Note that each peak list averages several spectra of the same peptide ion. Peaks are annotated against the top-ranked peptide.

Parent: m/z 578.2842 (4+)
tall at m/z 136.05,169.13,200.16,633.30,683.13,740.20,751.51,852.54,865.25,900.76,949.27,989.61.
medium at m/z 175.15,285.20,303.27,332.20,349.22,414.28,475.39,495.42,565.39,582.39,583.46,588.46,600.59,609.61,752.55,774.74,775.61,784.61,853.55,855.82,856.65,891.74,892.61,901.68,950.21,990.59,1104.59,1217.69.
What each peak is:
136.05 imm. Y
200.16 a2
285.20 b3
303.27 y2
414.28 b4
475.39 y4
495.42 y8++
565.39 b6-NH3
582.39 b6
588.46 y5
609.61 y10++
633.30 y16+++
683.13 y11++
740.20 y12++
751.51 y6
752.55 y6 M+1
852.54 y7
853.55 y7 M+1
865.25 y14++
891.74 y15-H2O++
900.76 y15++
949.27 y16++
989.61 y8
990.59 y8 M+1
1104.59 y9
1217.69 y10
Potential peptides:
- NLGEPAYSNFLDHTYLGDRK - 0.99
Mods: none; Monoisotopic mass: 2309.1077 Da; Bond coverage: 14 of 19; Residues whose order the peaks leave open: N1-G3, Y7-S8, G17-D18, R19-K20

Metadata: Species: Zea mays. These are HCD spectra. Low-resolution MS/MS; allow 0.5 m/z on fragment masses.